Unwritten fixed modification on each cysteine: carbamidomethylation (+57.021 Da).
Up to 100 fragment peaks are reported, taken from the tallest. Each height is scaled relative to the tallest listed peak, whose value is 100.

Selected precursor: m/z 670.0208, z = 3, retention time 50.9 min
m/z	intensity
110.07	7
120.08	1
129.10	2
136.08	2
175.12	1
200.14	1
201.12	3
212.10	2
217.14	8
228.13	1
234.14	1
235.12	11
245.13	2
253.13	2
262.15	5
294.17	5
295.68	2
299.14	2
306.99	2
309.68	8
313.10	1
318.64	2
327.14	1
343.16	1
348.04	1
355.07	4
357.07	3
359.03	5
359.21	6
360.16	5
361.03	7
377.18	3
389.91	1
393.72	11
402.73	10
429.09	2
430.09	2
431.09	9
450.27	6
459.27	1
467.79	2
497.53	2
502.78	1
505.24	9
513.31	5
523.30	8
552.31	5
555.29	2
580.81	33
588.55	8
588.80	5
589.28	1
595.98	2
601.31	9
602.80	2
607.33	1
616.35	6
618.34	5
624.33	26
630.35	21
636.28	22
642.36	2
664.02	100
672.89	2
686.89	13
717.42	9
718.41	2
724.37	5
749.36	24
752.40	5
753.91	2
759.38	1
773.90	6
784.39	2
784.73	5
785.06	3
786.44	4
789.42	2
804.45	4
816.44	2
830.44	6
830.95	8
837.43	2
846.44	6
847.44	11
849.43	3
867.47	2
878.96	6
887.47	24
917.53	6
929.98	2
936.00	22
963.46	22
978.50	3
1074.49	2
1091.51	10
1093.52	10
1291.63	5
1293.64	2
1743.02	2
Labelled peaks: imm H = 110.07; y1 = 175.12; int(NI-CO) = 200.14; int(SL) = 201.12; int(PN) = 212.10; int(LM-CO) = 217.14; int(NI) = 228.13; int(HP) = 235.12; int(LM) = 245.13; b4++ = 253.13; y2 = 262.15; b2 = 294.17; b5++ = 309.68; y5++ = 318.64; int(QDV) = 343.16; b6++ = 359.21; y3 = 377.18; b7-H2O++ = 393.72; b7++ = 402.73; b8-H2O++ = 450.27; b8++ = 459.27; y4 = 505.24; b9++ = 523.30; b10++ = 580.81; b5-NH3 = 601.31; y10++ = 602.80; b5 = 618.34; b11++ = 630.35; y5 = 636.28; parent-H2O+++ = 664.02; b12++ = 686.89; b6 = 717.42; y6 = 749.36; b13++ = 752.40; b7-H2O = 786.44; b7 = 804.45; b14++ = 816.44; y15-NH3++ = 849.43; b8 = 917.53; y8 = 963.46; y9-NH3 = 1074.49; y9 = 1091.51; y11 = 1291.63
Candidate: RHPNIVSLQDVLMQDSR [99%]
Elemental formula: C84H142N28O27S
Intensity explained: 62%
Protein match: Cyclin-dependent kinase 1 (CDK1, P06493)
Position in protein: 59-75
Measured neutral mass: 2007.041 Da

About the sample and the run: The sample was obtained from Homo sapiens. Peptide fragmentation: HCD.